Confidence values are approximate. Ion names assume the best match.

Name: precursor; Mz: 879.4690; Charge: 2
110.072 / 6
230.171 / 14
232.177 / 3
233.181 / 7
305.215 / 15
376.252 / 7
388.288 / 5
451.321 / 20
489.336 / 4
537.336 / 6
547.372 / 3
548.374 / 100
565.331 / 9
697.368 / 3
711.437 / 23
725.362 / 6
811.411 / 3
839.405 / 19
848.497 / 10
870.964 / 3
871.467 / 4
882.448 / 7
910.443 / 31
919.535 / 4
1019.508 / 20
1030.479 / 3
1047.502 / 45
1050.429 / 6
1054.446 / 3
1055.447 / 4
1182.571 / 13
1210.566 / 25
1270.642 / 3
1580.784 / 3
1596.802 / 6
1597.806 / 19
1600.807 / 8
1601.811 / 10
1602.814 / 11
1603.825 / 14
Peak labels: 451.321 (y1 +K[TMTpro]), 548.374 (y2 +P), 711.437 (y3 +Y), 848.497 (y4 +H), 919.535 (y5 +A), 565.331 (b2 +[TMTpro]-PY), 725.362 (b3 +C[Carbamidomethyl]), 839.405 (b4 +N), 910.443 (b5 +A), 1047.502 (b6 +H), 1210.566 (b7 +Y), 1030.479 (b6-NH3), 537.336 (a2), 697.368 (a3), 811.411 (a4), 882.448 (a5), 1019.508 (a6), 1182.571 (a7), 870.964 (precursor-NH3^2), 110.072 (Imm-H), 305.215 (cleaved tag), 871.467 (precursor-NH3^2 13C)
First choice: [TMTpro]-PYC[Carbamidomethyl]NAHYPK[TMTpro]
ID confidence: firm, 99%
Theoretical neutral mass: 1756.9216 Da
Explained intensity: 74%
Bond coverage: 7 of 8
Order not shown by the fragments: P1-Y2

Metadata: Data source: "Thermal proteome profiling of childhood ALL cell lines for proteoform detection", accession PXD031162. Sample source (organism): Homo sapiens. Recorded for this sample: material: cells; health: childhood B cell precursor acute lymphoblastic leukemia; extract: soluble protein after heat treatment; fraction: 57. Peptides were generated by digestion with trypsin. Acquisition details: instrument Q Exactive HF, fragmentation HCD.